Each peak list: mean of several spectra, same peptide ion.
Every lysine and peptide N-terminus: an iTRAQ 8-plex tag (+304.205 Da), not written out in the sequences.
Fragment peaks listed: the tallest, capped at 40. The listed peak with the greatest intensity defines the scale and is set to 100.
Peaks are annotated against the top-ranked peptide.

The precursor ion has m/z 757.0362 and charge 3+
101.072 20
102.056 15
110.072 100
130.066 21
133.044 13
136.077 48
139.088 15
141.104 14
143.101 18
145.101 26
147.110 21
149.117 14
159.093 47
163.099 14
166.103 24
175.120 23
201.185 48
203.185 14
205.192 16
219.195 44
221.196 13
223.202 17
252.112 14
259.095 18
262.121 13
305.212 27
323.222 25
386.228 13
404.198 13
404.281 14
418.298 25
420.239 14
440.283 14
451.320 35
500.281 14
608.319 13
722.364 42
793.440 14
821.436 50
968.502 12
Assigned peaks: 110.072 -> H immonium, 821.436 -> b6, 159.093 -> W immonium, 722.364 -> b5, 305.212 -> intact tag, 101.072 -> Q immonium, 102.056 -> E immonium, 793.440 -> a6, 404.198 -> y3, 608.319 -> b3, 968.502 -> b7
Suggested sequence: SSEGGVFNNAAQVWNHTF
Confidence: fairly confident
Next best: nothing close
Mods: only the fixed ones
Calculated mass: 2268.0866 Da
Backbone bonds with an ion: 5 of 17
Source protein: Superoxide dismutase [Fe] (sodB, P0AGD3)
Protein positions: 59-76
Taxon: Escherichia coli
Stretches of unproven order: S1-E3, N8-N15, H16-F18

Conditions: Material from Escherichia coli was analysed. The peptide ions were fragmented by HCD.